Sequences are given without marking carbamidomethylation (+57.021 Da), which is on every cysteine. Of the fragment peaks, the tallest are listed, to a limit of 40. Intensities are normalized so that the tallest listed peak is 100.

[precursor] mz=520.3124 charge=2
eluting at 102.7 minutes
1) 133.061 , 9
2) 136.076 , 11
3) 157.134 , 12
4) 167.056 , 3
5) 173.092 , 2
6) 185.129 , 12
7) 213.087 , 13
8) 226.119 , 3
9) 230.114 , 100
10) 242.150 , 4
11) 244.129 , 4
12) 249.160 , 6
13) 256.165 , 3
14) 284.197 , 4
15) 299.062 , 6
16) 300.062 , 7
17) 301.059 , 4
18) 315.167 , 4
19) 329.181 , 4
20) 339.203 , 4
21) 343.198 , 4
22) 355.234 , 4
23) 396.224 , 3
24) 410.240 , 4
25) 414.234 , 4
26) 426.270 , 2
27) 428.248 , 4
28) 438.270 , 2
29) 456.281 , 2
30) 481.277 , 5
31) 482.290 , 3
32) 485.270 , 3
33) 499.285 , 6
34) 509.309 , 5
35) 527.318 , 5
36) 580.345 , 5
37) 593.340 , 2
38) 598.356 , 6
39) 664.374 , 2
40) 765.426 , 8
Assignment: ALATAAVIVPN
Posterior probability: 0.99
Mods: none
Monoisotopic mass: 1038.6073 Da
Share of listed intensity explained: 74%
Backbone bonds with an ion: 8 of 10
Precursor neutral mass: 1038.610 Da
Residues whose order the peaks leave open: A1-L2, T4-A5
Peak assignments: 133.061 (y1); 157.134 (a2); 173.092 (int AT); 185.129 (b2); 213.087 (y2-NH3); 226.119 (int ATA-H2O); 230.114 (y2); 242.150 (int AAV); 244.129 (int ATA); 256.165 (b3); 284.197 (int AVI); 315.167 (int ATAA); 329.181 (y3); 339.203 (b4-H2O); 343.198 (int TAAV); 355.234 (int AAVI); 410.240 (b5-H2O); 428.248 (b5); 481.277 (b6-H2O); 499.285 (b6); 580.345 (b7-H2O); 598.356 (b7)

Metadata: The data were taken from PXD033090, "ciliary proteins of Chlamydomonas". The sample was obtained from Chlamydomonas reinhardtii. Experimental condition: strain: 21gr (CC-1690, mt+); genotype: wild type; material: cilia. The protease used was trypsin. MS/MS on Q Exactive HF, fragmentation by HCD.